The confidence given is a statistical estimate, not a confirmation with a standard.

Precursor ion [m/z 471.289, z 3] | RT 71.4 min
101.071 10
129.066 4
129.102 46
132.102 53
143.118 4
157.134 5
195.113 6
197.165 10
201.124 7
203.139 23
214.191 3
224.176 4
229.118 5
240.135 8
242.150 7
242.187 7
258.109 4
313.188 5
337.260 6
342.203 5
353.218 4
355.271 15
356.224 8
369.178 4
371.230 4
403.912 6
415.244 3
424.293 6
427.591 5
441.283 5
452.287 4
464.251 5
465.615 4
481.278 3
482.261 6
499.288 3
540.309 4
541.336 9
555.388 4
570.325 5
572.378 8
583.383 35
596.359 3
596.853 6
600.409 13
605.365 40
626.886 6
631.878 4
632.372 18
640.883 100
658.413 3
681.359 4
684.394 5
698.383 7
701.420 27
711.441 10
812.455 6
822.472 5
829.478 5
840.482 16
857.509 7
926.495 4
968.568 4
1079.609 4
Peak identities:
640.883 → b11++
132.102 → y1+
605.365 → b10++
583.383 → b5+
701.420 → y6+
203.139 → y2+
632.372 → b11-NH3++
840.482 → b7+
355.271 → b3+
711.441 → b6+
101.071 → immonium Q
541.336 → b9++
572.378 → y5+
356.224 → b6++
242.150 → internal IQ
201.124 → internal ID-CO
242.187 → b2+
596.853 → b10-NH3++
812.455 → y7-NH3+
337.260 → b3-H2O+
342.203 → internal LID
684.394 → y6-NH3+
441.283 → internal KIQA
829.478 → y7+
229.118 → internal ID
822.472 → b7-H2O+
313.188 → y3-H2O+
631.878 → b11-H2O++
465.615 → p-NH3+++
555.388 → a5+
258.109 → internal QE
452.287 → b4-H2O+
224.176 → b2-H2O+
353.218 → internal EKI-H2O
371.230 → internal EKI
214.191 → a2+
596.359 → b10-H2O++
499.288 → internal IQEK
415.244 → y7++
Rank 1: KLIDIQEKIQAL, 99%
Mods: none
Molecular formula: C64H114N16O19
Theoretical neutral mass: 1410.8446 Da
Intensity explained: 73%
Backbone bonds with an ion: 8 of 11
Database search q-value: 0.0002
From protein: Pericentriolar material 1 protein (PCM1, Q15154)
Protein positions: 755-766
Protein's organism: Homo sapiens
Measured neutral mass: 1410.845 Da
Order not fixed by the main ion series: K1-L2, D4-I5, K8-I9

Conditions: The analysed material came from Homo sapiens. Which protease was used? None; the peptides were measured undigested. Spectra from Orbitrap Fusion, fragmentation method HCD.